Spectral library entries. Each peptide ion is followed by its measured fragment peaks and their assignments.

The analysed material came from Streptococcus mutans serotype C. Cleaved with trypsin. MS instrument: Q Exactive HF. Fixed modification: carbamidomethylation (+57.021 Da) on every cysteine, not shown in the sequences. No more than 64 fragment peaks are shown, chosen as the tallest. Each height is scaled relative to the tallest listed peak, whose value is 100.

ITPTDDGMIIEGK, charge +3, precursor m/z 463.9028
129.1020 : 100 y1-H2O;
136.0755 : 88;
204.1347 : 84 y2;
446.2599 : 65 y4;
217.1287 : 64;
217.1537 : 34;
104.0530 : 30 imm. M;
559.3428 : 29 y5;
187.1438 : 28 a2;
215.1383 : 28 b2;
147.1127 : 28 y1;
333.1766 : 24 y3;
120.0807 : 24;
130.0868 : 22 y1-NH3;
199.1792 : 20;
303.6999 : 20;
142.1229 : 20;
315.1686 : 18 y3-H2O;
175.1185 : 17;
185.1291 : 16;
102.0556 : 14 imm. E;
110.0718 : 13
P(correct): 99%

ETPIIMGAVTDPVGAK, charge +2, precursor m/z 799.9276
471.2922 : 100 y5;
183.1492 : 73 int PI-CO;
211.1440 : 69 int PI;
914.4947 : 66 y10;
1045.5344 : 64 y11;
1158.6241 : 39 y12;
324.2284 : 35 int PII;
310.1398 : 25 b3-H2O;
687.3679 : 23 y7;
423.2229 : 20 b4-H2O;
275.1720 : 17 y3;
786.4363 : 17 y8;
395.2280 : 15;
857.4702 : 13 y9;
441.2337 : 12 b4;
213.0870 : 11 b2-H2O;
586.3187 : 10 y6;
536.3054 : 9 b5-H2O;
413.2398 : 8 a4;
217.2477 : 7;
325.1872 : 6 int PVGA;
455.2675 : 6 int PIIM;
140.0706 : 6;
328.1511 : 6 b3;
453.2811 : 5;
217.2729 : 4;
296.2335 : 4;
1368.7493 : 4 y14;
685.3700 : 3;
640.3309 : 3;
147.1129 : 3 y1;
1271.7037 : 3 y13;
554.3192 : 3 b5;
129.1023 : 3 y1-H2O;
203.1025 : 3 a2;
858.4617 : 3;
508.3128 : 3;
199.1805 : 3;
292.1287 : 3;
1272.6869 : 3;
169.1336 : 3 int PV-CO;
231.0976 : 3 b2;
526.3229 : 3 a5;
266.1122 : 3;
583.3278 : 2 int PIIMGA;
217.1368 : 2;
575.2465 : 2;
768.4055 : 2;
185.0924 : 2;
374.2402 : 2 y4;
343.1953 : 2;
197.1286 : 2 int PV;
260.1074 : 2 int MGA;
584.3197 : 2;
228.1363 : 2 int GAV;
299.1611 : 2;
254.1482 : 2 int PVG
P(correct): 99%

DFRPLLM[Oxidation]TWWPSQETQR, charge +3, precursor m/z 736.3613
845.4090 : 100 y7;
159.0913 : 52 imm. W;
1031.4874 : 24 y8;
990.5317 : 20;
185.1647 : 17;
748.3563 : 16 y6;
805.4510 : 15;
989.5665 : 15;
918.5367 : 13;
804.4501 : 13;
363.1861 : 12;
533.2919 : 12;
1176.5870 : 12 b9;
988.5604 : 11;
213.1591 : 11;
742.4219 : 10 b6;
991.5135 : 10;
423.2075 : 10 y7++;
462.2537 : 9;
327.2027 : 9;
646.3804 : 8;
717.4177 : 8;
1100.5430 : 8;
889.4625 : 7 b7;
917.5264 : 7;
398.2393 : 7;
419.2030 : 6 b3;
175.1192 : 6 y1;
169.0970 : 6;
972.4967 : 6 b8-H2O;
881.4681 : 6;
1112.5867 : 6 b9-CH4SO;
272.1614 : 6;
1148.5853 : 5 a9;
539.2520 : 5;
1189.6202 : 5;
1270.6538 : 5;
1084.5869 : 5;
261.1230 : 5;
445.2363 : 5 b7++;
254.1501 : 5;
828.3796 : 5 y7-NH3;
802.4339 : 5;
332.1607 : 5;
661.3223 : 5 y5;
343.1976 : 5;
201.1232 : 4;
404.2237 : 4 y3;
946.4714 : 4;
827.3978 : 4 y7-H2O;
171.1132 : 4;
898.5267 : 4;
1178.5803 : 4;
516.2465 : 4;
157.1333 : 3;
158.0933 : 3 y1-NH3;
260.1406 : 3;
303.6953 : 3;
349.1512 : 2;
170.0599 : 2;
285.1561 : 2;
1099.5408 : 2;
159.0762 : 2;
262.1387 : 2
P(correct): 99%